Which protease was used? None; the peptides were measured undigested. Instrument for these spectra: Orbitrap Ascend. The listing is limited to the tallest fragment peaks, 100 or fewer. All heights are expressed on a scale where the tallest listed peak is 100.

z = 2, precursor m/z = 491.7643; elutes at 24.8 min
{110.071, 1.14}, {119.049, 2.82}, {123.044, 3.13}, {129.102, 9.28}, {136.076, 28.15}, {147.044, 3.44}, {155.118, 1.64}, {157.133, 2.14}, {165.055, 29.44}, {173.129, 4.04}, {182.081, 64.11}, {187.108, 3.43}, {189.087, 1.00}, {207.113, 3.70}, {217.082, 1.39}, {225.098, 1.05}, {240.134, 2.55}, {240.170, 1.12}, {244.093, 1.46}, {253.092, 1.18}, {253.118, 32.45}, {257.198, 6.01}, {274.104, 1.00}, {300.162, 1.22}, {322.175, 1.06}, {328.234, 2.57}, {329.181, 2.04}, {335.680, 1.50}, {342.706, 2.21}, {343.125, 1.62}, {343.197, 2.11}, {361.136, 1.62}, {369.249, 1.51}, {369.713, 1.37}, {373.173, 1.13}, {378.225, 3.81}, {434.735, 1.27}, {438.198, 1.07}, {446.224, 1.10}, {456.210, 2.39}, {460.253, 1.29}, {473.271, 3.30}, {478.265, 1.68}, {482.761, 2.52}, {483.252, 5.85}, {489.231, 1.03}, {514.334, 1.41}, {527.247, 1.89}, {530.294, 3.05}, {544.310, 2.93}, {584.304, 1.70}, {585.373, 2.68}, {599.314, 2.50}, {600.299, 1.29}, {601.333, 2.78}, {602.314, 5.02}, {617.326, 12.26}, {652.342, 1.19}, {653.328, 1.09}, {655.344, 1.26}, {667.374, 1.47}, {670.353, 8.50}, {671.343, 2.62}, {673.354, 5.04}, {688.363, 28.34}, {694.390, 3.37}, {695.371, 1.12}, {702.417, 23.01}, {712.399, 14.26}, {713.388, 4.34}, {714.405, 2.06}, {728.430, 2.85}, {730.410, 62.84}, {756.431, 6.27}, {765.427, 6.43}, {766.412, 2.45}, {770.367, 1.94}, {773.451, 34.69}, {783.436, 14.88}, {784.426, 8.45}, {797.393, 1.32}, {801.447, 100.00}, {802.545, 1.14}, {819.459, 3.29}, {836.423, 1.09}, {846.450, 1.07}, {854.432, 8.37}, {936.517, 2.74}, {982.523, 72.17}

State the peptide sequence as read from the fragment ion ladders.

With a charge of 2+, the precursor at m/z 491.7643 amounts to 981.514 Da as a neutral molecule.

With water plus a proton (19.018) as the starting point, the y ladder from the C-terminus reads:
y1 182.081: +163.063 = Y
y2 253.118: +71.037 = A
y 854.432: +601.314 = residues not identified by this step
MH+ minus the last y ion: 128.09 = K

b series read N-terminus first; origin at a proton (1.007):
b2 257.198: +256.191 = possibly K + K
b4 473.271: +216.073 = perhaps D + T, or E + S (order unknown)
b5 530.294: +57.023 = G
b6 617.326: +87.032 = S
b7 730.410: +113.084 = L/I
b8 801.447: +71.037 = A
What remains between the final b ion and the whole peptide (MH+, less water)? 163.06 = Y

b 257.198 plus y 854.432 differs from the neutral mass plus two protons by 128.10 = K

That gives KK{216.073}GSLAY; these steps do not settle the rest. Each L may be isoleucine.

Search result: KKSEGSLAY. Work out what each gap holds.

The gap of 216.073 is SE, calculated 216.075.
Total: 981.513 Da calculated, 981.514 Da from the precursor.

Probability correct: 99%
Identified fragments: y1 at 182.081, y2 at 253.118, y8 at 854.432, b2 at 257.198, b4 at 473.271, b5 at 530.294, b6 at 617.326, b7 at 730.410, b8 at 801.447, y8-H2O at 836.423, b2-NH3 at 240.170, b6-H2O at 599.314, b6-NH3 at 600.299, b6-H2O²⁺ at 300.162, b7-H2O at 712.399, b7-NH3 at 713.388, b8-H2O at 783.436, b8-NH3 at 784.426, a7 at 702.417, a8 at 773.451, prec-H2O²⁺ at 482.761, prec-NH3²⁺ at 483.252, prec at 982.523, int SE-CO at 189.087, int SE at 217.082, int SEG at 274.104, int GSLA at 329.181, int SEGS at 361.136, Imm-Y at 136.076